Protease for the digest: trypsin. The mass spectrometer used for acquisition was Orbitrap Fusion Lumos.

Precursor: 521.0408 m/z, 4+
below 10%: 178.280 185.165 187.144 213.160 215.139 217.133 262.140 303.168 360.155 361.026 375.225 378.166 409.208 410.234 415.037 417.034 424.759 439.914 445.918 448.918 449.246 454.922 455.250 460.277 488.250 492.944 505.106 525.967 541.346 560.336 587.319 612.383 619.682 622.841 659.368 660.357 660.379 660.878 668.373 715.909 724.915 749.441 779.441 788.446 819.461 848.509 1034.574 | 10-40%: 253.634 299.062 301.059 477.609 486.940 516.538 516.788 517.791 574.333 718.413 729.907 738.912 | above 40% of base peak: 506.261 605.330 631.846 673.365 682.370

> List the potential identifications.
1. RTIGLAHVADLDTIVPFDK (prob. 99%)

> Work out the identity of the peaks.
internal IV-28 = 185.17; internal TI-28 = 187.14; internal IV = 213.16; internal TI = 215.14; y4(2+) = 253.63; y2 = 262.14; y5(2+) = 303.17; internal PFD = 360.16; b7(2+) = 375.23; y3 = 409.21; y7(2+) = 410.23; b8(2+) = 424.76; b13(3+) = 455.25; b9(2+) = 460.28; y4-18 = 488.25; b14(3+) = 492.94; y4 = 506.26; p-18(4+) = 516.54; p-17(4+) = 516.79; b10(2+) = 517.79; b15(3+) = 525.97; b5 = 541.35; b11(2+) = 574.33; y5-18 = 587.32; y5 = 605.33; b6 = 612.38; b12-18(2+) = 622.84; b12(2+) = 631.85; b13-18(2+) = 673.37; b13(2+) = 682.37; y6 = 718.41; b14-18(2+) = 729.91; b14(2+) = 738.91; b7 = 749.44; b15-18(2+) = 779.44; b15(2+) = 788.45; y7 = 819.46; b8 = 848.51; b10 = 1034.57